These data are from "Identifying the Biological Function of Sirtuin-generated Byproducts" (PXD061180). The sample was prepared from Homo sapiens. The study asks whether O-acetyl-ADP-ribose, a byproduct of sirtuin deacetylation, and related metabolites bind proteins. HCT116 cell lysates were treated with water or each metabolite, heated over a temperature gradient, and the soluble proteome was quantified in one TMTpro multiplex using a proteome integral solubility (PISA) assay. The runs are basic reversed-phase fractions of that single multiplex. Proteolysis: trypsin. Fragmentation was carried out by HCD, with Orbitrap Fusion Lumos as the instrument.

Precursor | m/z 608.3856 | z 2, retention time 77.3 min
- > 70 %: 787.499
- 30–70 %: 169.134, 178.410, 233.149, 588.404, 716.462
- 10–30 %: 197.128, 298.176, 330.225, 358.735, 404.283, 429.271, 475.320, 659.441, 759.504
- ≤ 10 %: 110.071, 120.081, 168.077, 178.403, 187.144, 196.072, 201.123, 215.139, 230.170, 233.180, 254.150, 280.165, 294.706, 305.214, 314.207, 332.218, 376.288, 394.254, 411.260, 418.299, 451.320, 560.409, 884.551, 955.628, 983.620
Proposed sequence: (tmtpro)-VAIAGAPVTL (high, 99%)
PTMs: a TMTpro tag on the N-terminus | Chemical formula: C50[13C]7H99N11[15N]2O15 | Monoisotopic mass: 1214.7559 Da | Backbone bonds with an ion: 8 of 9 | Protein: Dipeptidyl peptidase 8 (DPP8, Q6V1X1) | Species: Homo sapiens
Ions assigned:
- int. PV-28, 169.134
- int. PV, 197.128
- int. VT, 201.123
- y2-18, 215.139
- y2, 233.149
- int. PVT-18, 280.165
- int. PVT, 298.176
- intact tag, 305.214
- y3-18, 314.207
- y3, 332.218
- a1, 376.288
- b1, 404.283
- y4-18, 411.260
- y4, 429.271
- b2, 475.320
- a3, 560.409
- b3, 588.404
- b4, 659.441
- b5, 716.462
- a6, 759.504
- b6, 787.499
- b7, 884.551
- a8, 955.628
- b8, 983.620